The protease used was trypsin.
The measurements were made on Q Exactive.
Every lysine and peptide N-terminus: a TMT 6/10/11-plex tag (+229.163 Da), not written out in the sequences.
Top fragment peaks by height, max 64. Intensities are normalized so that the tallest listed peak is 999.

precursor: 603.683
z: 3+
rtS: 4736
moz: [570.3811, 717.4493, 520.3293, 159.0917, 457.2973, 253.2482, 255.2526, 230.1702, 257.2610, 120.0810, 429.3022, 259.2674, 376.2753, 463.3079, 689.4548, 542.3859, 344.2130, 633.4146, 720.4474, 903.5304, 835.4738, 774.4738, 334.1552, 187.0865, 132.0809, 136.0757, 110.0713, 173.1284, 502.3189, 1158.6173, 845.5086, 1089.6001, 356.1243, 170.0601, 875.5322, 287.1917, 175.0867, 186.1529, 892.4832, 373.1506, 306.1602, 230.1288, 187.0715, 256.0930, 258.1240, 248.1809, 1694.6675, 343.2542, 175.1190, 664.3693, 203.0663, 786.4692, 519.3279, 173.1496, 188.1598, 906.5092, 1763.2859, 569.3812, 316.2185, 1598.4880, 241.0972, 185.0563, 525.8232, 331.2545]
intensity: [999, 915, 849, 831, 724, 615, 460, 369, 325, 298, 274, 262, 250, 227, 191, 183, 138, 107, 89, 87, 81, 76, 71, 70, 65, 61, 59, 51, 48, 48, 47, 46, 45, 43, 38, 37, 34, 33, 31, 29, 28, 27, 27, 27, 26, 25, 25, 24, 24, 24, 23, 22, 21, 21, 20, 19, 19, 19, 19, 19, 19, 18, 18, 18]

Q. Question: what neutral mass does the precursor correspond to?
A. Mass (neutral) 1808.027 Da, computed as (m/z − 1.00728) × 3.

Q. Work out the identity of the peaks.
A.
- 120.0810: imm F
- 159.0917: imm W
- 185.0563: internal DS-H2O
- 187.0715: internal AD
- 203.0663: internal DS
- 230.1288: internal WA-CO
- 230.1702: cleaved tag
- 258.1240: internal WA
- 287.1917: b1
- 306.1602: internal FW-CO
- 316.2185: a2
- 334.1552: internal FW
- 344.2130: b2
- 373.1506: internal WAD
- 376.2753: y1
- 429.3022: a3
- 457.2973: b3
- 463.3079: y2
- 502.3189: y3-H2O
- 520.3293: y3
- 542.3859: a4
- 570.3811: b4
- 633.4146: y4
- 689.4548: a5
- 717.4493: b5
- 720.4474: y5
- 835.4738: y6
- 875.5322: a6
- 903.5304: b6
- 906.5092: y7
- 1089.6001: b8
- 1158.6173: b9-H2O

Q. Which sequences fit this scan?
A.
* GGLIFWADSLGSK, probability 0.98

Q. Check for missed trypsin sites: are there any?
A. None were missed.

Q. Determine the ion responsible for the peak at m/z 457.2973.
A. m/z 457.2973 is due to b3, that is, the first 3 residues (GGL), charge 1+.

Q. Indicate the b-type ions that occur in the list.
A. b1, b2, b3, b4, b5, b6 and b8.

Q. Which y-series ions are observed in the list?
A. y1, y2, y3, y4, y5, y6 and y7.